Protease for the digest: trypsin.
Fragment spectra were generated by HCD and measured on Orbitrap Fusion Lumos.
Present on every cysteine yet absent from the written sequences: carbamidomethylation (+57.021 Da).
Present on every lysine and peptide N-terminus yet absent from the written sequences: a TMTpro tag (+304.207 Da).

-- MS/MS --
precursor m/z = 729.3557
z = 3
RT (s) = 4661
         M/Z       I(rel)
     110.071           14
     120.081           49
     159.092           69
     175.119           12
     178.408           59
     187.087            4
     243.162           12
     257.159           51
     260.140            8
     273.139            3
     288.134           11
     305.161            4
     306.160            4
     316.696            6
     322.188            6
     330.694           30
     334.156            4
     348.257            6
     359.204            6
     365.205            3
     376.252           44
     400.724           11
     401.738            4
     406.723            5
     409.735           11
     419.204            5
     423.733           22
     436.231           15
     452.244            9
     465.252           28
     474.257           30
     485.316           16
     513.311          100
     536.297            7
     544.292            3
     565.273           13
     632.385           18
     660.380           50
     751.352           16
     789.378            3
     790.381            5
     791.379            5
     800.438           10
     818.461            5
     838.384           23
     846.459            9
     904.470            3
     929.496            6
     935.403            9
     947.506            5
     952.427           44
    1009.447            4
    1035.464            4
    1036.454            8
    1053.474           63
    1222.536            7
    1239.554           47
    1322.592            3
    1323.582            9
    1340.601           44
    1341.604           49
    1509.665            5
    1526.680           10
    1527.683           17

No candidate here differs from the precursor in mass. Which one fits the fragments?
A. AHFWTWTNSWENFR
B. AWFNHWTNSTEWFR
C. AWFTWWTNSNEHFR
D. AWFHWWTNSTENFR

Answer: A, AHFWTWTNSWENFR.

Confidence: 99%
Assigned peaks:
m/z 110.071: imm(H)
m/z 120.081: imm(F)
m/z 159.092: imm(W)
m/z 175.119: y(1)
m/z 257.159: b(2)++
m/z 260.140: internal WT-CO
m/z 288.134: internal WT
m/z 305.161: y(2)-NH3
m/z 306.160: internal FW-CO
m/z 322.188: y(2)
m/z 330.694: b(3)++
m/z 334.156: internal FW
m/z 348.257: a(1)
m/z 376.252: b(1)
m/z 419.204: y(3)-NH3
m/z 423.733: b(4)++
m/z 436.231: y(3)
m/z 465.252: b(5)-H2O++
m/z 474.257: b(5)++
m/z 485.316: a(2)
m/z 513.311: b(2)
m/z 565.273: y(4)
m/z 632.385: a(3)
m/z 660.380: b(3)
m/z 751.352: y(5)
m/z 818.461: a(4)
m/z 838.384: y(6)
m/z 846.459: b(4)
m/z 929.496: b(5)-H2O
m/z 935.403: y(7)-NH3
m/z 947.506: b(5)
m/z 952.427: y(7)
m/z 1035.464: y(8)-H2O
m/z 1036.454: y(8)-NH3
m/z 1053.474: y(8)
m/z 1222.536: y(9)-NH3
m/z 1239.554: y(9)
m/z 1322.592: y(10)-H2O
m/z 1323.582: y(10)-NH3
m/z 1340.601: y(10)
m/z 1341.604: y(10) iso1
m/z 1509.665: y(11)-NH3
m/z 1526.680: y(11)
m/z 1527.683: y(11) iso1